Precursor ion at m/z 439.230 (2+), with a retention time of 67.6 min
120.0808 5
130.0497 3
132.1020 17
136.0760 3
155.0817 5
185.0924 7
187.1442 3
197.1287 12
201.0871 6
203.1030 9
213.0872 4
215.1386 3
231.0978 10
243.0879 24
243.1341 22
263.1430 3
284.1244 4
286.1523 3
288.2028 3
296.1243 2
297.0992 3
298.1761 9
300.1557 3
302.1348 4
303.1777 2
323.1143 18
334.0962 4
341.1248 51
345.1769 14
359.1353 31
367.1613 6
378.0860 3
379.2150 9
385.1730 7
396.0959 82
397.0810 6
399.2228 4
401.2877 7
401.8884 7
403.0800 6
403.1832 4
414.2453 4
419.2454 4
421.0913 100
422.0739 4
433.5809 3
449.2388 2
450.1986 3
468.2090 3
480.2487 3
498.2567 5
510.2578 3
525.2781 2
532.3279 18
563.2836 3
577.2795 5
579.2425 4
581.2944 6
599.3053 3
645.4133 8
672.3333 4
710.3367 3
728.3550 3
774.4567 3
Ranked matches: {"AETTLTEL": "good, 90%"}
Mods: none
Elemental formula: C37H64N8O16
Cleavages seen: 4 of 7
Residues the ladder does not order: A1-E2, L5-E7
Fragment annotation:
- 132.1020: y1
- 201.0871: b2
- 302.1348: b3
- 403.1832: b4
- 243.1341: y2-18
- 284.1244: b3-18
- 385.1730: b4-18
- 498.2567: b5-18
- 599.3053: b6-18
- 728.3550: b7-18
Likely also present: REKEELMLRL, 3+, precursor 439.58. Ions: b2 286.1523, y2 288.2028, y3 401.2877, b3 414.2453, y4 532.3279, y5 645.4133, b5 672.3333, y6 774.4567

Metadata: The biological material was derived from Homo sapiens. Conditions of this sample: material: primary tumor tissue (large intestine); clinical group: colorectal adenocarcinoma; extract: HLA class I peptides (W6/32 immunoprecipitation). Protease treatment was omitted before the peptides were measured. Data were collected on Orbitrap Ascend.